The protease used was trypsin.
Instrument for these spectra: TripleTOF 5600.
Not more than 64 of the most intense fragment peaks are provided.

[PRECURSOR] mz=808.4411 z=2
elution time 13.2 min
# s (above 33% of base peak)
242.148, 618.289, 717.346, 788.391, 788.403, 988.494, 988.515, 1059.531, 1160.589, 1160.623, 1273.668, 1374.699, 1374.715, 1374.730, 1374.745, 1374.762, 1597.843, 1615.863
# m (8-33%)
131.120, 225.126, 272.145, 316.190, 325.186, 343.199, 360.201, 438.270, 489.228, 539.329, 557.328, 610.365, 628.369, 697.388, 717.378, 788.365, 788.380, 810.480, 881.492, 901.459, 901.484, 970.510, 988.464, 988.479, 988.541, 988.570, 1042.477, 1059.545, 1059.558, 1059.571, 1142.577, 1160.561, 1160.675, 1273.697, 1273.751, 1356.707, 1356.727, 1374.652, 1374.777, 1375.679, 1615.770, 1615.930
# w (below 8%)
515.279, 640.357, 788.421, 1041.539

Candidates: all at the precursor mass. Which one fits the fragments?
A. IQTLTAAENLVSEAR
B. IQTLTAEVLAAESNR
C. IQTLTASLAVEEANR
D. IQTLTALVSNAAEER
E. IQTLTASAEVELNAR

Chosen: C (IQTLTASLAVEEANR). Looking at matched b and y ions, we get 10 for A, 9 for B, 14 for C, 9 for D and 11 for E.

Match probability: 0.99
Annotated peaks: b2-NH3 225.126; b2 242.148; int TLT 316.190; b3-H2O 325.186; b3 343.199; y3 360.201; b4-H2O 438.270; b5-H2O 539.329; b5 557.328; b6-H2O 610.365; y5 618.289; b6 628.369; b7-H2O 697.388; y6 717.346; y7 788.391; b8-H2O 810.480; b9-H2O 881.492; y8 901.484; y9-H2O 970.510; y9 988.515; y10-H2O 1041.539; y10 1059.545; y11-H2O 1142.577; y11 1160.589; y12 1273.668; y13-H2O 1356.707; y13 1374.715; parent 1615.863